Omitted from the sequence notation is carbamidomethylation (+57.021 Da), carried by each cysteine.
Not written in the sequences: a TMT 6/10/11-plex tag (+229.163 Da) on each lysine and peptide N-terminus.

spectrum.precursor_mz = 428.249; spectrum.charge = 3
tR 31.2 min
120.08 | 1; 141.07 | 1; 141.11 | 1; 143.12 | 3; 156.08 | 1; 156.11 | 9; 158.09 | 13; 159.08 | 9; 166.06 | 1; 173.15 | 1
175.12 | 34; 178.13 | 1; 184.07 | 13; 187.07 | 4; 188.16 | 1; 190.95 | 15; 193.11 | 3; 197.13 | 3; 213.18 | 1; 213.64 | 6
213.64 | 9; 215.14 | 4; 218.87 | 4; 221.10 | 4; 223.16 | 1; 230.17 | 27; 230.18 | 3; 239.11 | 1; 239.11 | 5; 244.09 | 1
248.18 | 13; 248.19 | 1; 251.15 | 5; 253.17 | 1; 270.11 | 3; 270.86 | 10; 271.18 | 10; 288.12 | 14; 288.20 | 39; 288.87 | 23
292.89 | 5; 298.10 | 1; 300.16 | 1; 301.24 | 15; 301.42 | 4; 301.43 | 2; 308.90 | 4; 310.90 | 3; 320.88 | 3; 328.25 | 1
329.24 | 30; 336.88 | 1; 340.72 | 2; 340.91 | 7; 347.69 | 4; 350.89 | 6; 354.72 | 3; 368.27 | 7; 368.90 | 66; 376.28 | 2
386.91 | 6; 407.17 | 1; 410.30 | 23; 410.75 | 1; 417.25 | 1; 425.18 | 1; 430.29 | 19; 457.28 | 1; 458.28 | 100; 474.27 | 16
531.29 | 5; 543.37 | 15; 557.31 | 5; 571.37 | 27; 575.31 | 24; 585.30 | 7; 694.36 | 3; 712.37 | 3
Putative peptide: VELHTGEIR
Reliability: 99%
Formula: C53[13C]4H96N15[15N]O17; Organism: Mus musculus; Stretches of unproven order: none
Identified fragments: y1 +R = 175.12; y2 +I = 288.20; y3 +E = 417.25; y4 +G = 474.27; y5 +T = 575.31; y6 +H = 712.37; b1 +V = 329.24; b2 +E = 458.28; b3 +L = 571.37; b4^2+ +H = 354.72; y1-NH3 = 158.09; y2-NH3 = 271.18; y5-H2O = 557.31; y6-H2O = 694.36; y6-H2O^2+ = 347.69; a1 = 301.24; a2 = 430.29; a3 = 543.37; internal TG-H2O = 141.07; internal TG = 159.08; internal GE = 187.07; internal LH-CO = 223.16; internal HT = 239.11; internal LH = 251.15; internal TGE-H2O = 270.11; internal TGE = 288.12; internal GEI = 300.16; internal HTGE = 425.18; tag ion = 230.17

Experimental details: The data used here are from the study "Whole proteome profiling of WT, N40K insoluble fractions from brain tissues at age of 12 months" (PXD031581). The sample material stems from Mus musculus. The sample: run type: fraction series; material: hippocampus; time: 12 months of age; extract: RIPA-insoluble fraction (8 M urea, 2% SDS); tmt mix: wild type and N40K transgenic; fraction: 36. Digestion: trypsin. Acquired on Q Exactive HF with HCD.